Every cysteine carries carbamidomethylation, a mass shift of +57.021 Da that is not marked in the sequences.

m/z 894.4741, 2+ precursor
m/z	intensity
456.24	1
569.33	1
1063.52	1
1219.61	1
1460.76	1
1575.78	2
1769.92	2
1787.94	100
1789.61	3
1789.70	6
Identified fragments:
- 1063.52: y(10)
- 1219.61: y(12)
- 1460.76: y(14)
- 1575.78: y(15)
- 456.24: b(4)
- 569.33: b(5)
- 1787.94: precursor
Proposed peptide: IVDQLGVESDKVTADAK - 90%
Modifications: none | Formula: C76H130N20O29 | Calculated monoisotopic mass: 1786.9313 Da | Intensity explained: 91% | Protein: Acyl carrier protein (acpP, B2UQS2) | Protein's organism: Akkermansia muciniphila | Precursor neutral mass: 1786.934 Da | Order taken from the database: I1-V2, G6-V7, E8-K17

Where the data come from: Sample: Akkermansia muciniphila ATCC BAA-835. The sample: strain: ATCC BAA-835; treatment: monoculture; medium: BHI base medium; material: cell pellet; time: 24 h. Digestion: trypsin. Instrument | timsTOF Pro.